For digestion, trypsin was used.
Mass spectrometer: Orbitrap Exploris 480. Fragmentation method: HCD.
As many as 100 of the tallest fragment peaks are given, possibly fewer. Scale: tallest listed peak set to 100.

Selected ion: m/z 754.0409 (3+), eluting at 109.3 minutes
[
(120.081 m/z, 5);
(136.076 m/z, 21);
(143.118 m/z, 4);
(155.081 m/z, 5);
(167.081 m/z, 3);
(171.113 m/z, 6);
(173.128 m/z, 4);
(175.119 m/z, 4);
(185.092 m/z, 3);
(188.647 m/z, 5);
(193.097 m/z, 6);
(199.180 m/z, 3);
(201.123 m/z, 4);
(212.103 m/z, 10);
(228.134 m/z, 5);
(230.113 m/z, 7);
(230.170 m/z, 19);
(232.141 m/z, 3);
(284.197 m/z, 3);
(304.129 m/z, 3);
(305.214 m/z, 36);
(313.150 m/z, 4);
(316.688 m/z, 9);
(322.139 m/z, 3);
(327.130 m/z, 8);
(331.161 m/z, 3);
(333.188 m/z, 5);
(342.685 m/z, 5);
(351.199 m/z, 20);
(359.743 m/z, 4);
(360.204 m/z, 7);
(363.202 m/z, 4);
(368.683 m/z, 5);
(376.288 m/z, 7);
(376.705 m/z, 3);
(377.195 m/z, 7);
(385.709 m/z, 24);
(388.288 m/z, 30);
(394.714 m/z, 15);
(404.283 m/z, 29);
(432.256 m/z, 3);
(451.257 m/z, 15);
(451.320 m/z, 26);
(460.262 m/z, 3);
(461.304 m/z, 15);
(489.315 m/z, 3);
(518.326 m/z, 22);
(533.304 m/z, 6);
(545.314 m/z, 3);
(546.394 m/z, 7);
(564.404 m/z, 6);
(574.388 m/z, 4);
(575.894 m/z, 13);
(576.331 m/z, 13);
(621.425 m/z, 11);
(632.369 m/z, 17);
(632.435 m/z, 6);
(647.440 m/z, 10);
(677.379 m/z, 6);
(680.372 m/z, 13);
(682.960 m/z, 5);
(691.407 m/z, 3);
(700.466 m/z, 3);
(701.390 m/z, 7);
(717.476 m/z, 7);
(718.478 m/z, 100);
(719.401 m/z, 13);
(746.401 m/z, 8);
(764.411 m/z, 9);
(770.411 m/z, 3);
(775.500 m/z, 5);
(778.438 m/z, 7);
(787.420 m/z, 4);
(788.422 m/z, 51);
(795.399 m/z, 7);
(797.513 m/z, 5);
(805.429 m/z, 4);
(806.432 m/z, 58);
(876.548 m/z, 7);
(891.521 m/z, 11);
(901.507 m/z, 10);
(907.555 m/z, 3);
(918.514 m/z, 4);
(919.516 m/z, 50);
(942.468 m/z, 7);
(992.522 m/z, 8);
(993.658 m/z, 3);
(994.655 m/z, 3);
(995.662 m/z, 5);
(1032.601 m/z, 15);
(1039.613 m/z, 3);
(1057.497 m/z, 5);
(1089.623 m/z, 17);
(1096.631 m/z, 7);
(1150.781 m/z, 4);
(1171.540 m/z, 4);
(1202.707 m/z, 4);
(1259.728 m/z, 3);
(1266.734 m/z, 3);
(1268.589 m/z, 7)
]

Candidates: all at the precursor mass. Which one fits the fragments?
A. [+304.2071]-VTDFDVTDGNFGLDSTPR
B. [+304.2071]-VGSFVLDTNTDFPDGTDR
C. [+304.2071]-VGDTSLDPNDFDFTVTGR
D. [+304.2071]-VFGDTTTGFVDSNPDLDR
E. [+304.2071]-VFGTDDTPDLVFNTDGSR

Answer: C
Totals of matched b and y ions: 2 for A, 4 for B, 17 for C, 2 for D and 2 for E.

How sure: secure, 99%
Fragment assignments: imm(F) at 120.081 | y1+ at 175.119 | y2+ at 232.141 | cleaved tag at 305.214 | y3+ at 333.188 | a1+ at 376.288 | b1+ at 404.283 | y4+ at 432.256 | b2+ at 461.304 | y5+ at 533.304 | b3+ at 576.331 | b4+ at 677.379 | y6+ at 680.372 | b5-H2O+ at 746.401 | b5+ at 764.411 | y7+ at 795.399 | y8+ at 942.468 | b7+ at 992.522 | y9+ at 1057.497 | y10+ at 1171.540 | y11+ at 1268.589